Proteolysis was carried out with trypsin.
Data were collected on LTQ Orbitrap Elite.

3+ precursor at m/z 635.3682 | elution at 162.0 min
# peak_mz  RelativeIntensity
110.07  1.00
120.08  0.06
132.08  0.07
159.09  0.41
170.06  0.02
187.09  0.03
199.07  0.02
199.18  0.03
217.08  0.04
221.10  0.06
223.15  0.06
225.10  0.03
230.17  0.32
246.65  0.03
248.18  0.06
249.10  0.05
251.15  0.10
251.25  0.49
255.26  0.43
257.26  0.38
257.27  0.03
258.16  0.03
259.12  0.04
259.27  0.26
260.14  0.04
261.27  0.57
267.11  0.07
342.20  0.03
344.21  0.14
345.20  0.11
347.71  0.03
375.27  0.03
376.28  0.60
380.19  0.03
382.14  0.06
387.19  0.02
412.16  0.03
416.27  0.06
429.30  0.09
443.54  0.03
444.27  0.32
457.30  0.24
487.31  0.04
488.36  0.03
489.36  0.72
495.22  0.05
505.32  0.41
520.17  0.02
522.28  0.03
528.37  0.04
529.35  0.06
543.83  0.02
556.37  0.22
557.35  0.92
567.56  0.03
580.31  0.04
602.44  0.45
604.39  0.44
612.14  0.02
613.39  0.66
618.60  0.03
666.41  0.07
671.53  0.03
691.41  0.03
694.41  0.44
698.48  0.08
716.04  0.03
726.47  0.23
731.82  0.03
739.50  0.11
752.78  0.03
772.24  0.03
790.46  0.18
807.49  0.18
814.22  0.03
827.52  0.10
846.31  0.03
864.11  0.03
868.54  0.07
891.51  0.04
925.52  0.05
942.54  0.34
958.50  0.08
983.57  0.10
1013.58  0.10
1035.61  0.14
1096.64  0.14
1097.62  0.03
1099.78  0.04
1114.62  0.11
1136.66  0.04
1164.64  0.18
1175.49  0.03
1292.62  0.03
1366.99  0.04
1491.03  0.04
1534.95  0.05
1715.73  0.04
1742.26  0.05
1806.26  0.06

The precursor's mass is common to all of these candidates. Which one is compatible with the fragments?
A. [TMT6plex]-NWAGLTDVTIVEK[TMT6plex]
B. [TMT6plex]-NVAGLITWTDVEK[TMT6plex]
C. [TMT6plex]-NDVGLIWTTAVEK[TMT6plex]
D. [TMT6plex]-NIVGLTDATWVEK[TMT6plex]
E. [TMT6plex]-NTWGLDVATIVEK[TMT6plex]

D ([TMT6plex]-NIVGLTDATWVEK[TMT6plex]). The b and y ion matches total 4 for A, 4 for B, 4 for C, 14 for D and 4 for E.

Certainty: 99%
Peak annotations: 159.09 -> immonium W | 230.17 -> whole tag | 344.21 -> b_1 | 376.28 -> y_1 | 387.19 -> internal GLTD | 429.30 -> a_2 | 457.30 -> b_2 | 487.31 -> y_2-H2O | 505.32 -> y_2 | 528.37 -> a_3 | 556.37 -> b_3 | 604.39 -> y_3 | 613.39 -> b_4 | 698.48 -> a_5 | 726.47 -> b_5 | 790.46 -> y_4 | 827.52 -> b_6 | 891.51 -> y_5 | 925.52 -> b_7-NH3 | 942.54 -> b_7 | 1013.58 -> b_8 | 1114.62 -> b_9